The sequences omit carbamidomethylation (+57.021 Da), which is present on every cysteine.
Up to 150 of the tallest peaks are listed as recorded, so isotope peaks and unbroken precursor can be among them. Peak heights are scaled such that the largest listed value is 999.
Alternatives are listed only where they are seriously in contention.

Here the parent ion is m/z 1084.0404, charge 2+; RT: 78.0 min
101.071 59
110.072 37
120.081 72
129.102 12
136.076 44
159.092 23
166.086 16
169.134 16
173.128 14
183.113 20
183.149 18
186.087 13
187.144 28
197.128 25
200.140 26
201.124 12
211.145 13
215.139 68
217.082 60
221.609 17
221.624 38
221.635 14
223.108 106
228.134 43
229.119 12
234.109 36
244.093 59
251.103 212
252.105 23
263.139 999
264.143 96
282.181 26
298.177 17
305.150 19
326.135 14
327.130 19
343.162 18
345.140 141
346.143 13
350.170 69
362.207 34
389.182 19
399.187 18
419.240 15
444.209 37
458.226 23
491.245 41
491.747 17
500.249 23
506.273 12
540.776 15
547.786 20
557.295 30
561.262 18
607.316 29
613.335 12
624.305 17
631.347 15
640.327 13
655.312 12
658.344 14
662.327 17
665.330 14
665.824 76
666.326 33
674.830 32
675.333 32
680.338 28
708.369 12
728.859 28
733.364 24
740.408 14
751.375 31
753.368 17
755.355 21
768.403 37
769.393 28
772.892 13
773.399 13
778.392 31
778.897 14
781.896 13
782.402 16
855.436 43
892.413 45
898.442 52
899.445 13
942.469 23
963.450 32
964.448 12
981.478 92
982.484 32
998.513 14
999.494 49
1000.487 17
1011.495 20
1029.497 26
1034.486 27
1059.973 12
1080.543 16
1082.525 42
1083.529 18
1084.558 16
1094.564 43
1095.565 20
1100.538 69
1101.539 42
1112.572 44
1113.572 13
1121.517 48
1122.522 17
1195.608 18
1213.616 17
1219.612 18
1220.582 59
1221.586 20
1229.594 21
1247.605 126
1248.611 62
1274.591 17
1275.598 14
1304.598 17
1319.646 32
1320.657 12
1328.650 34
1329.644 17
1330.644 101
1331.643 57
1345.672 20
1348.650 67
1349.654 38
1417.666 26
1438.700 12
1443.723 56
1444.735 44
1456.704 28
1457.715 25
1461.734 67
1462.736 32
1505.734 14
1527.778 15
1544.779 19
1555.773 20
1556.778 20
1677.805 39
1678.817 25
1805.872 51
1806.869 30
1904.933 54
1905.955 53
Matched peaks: y1 at 166.086 | y2 at 263.139 | y3 at 362.207 | b2 at 251.103 | b3 at 350.170 | b6 at 631.347 | b7 at 768.403 | b8 at 855.436 | b9 at 942.469 | b10 at 1029.497 | b11 at 1100.538 | b12 at 1247.605 | b12++ at 624.305 | b13 at 1348.650 | b13++ at 674.830 | b14 at 1461.734 | b15++ at 781.896 | b16 at 1677.805 | b17 at 1805.872 | b18 at 1904.933 | b6-H2O at 613.335 | b10-H2O at 1011.495 | b12-H2O at 1229.594 | b13-H2O at 1330.644 | b13-H2O++ at 665.824 | b14-H2O at 1443.723 | b15-H2O at 1544.779 | b15-H2O++ at 772.892 | a2 at 223.108 | a7 at 740.408 | a12 at 1219.612 | a13 at 1320.657 | internal VP-CO at 169.134 | internal PL-CO at 183.149 | internal TI-CO at 187.144 | internal VP at 197.128 | internal QV-CO at 200.140 | internal PL at 211.145 | internal TI at 215.139 | internal TD at 217.082 | internal QV at 228.134 | internal DQ at 244.093 | internal PLA at 282.181 | internal TDQ-H2O at 327.130 | internal DQV at 343.162 | internal TDQ at 345.140 | internal PLAH at 419.240 | internal TDQV at 444.209 | internal ITDQ at 458.226 | internal PLAHS at 506.273 | Imm-Q at 101.071 | Imm-H at 110.072 | Imm-F at 120.081 | Imm-Y at 136.076 | b2 iso1 at 252.105 | y2 iso1 at 264.143 | internal TDQ iso1 at 346.143 | b13-H2O++ iso1 at 666.326 | b13++ iso1 at 675.333 | b15-H2O++ iso1 at 773.399 | b15++ iso1 at 782.402 | b11 iso1 at 1101.539 | b12 iso1 at 1248.611 | b13-H2O iso1 at 1331.643 | b13 iso1 at 1349.654 | b14-H2O iso1 at 1444.735 | b14 iso1 at 1462.736 | b16 iso1 at 1678.817 | b17 iso1 at 1806.869
Peptide: SYVPLAHSSSAFTITDQVPF
Match confidence: 0.99
Alternative assignments: nothing close
Mods: none | Chemical formula: C100H147N23O31 | Calculated mass: 2166.0633 Da | Precursor mass error: +1.3 ppm | Explained intensity: 67% | Taxon: Homo sapiens | Termini: one end was not made by the enzyme

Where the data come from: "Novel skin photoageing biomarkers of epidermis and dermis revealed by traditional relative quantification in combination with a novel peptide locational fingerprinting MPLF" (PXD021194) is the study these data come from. Material from Homo sapiens was analysed. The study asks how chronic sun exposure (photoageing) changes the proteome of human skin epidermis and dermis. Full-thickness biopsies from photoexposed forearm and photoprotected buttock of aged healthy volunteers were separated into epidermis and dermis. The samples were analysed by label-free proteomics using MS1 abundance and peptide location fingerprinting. Sample conditions: material: skin epidermis. Proteolysis: trypsin. The measurements used Q Exactive as the mass spectrometer and HCD for fragmentation.